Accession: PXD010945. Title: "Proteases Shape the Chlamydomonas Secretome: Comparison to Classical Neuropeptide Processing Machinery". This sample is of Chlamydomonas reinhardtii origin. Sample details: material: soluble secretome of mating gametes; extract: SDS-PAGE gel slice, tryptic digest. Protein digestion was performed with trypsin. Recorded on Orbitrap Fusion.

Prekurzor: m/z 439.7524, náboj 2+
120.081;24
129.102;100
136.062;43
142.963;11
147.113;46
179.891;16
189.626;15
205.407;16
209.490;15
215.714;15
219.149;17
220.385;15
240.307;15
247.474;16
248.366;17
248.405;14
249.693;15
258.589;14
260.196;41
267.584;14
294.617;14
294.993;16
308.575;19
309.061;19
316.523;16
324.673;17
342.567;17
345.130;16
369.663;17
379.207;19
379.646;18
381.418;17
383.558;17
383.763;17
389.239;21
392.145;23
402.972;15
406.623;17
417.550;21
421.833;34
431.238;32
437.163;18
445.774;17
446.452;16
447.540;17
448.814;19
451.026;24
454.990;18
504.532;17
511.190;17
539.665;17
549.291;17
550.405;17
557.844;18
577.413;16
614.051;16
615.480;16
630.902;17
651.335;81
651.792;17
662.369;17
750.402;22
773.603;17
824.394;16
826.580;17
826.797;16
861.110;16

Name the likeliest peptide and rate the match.
1. KVFDEIK (98%)

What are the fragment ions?
147.113 (y_1); 260.196 (y_2); 389.239 (y_3); 651.335 (y_5); 750.402 (y_6); 129.102 (y_1-H2O); 431.238 (p-NH3²⁺); 120.081 (immonium F)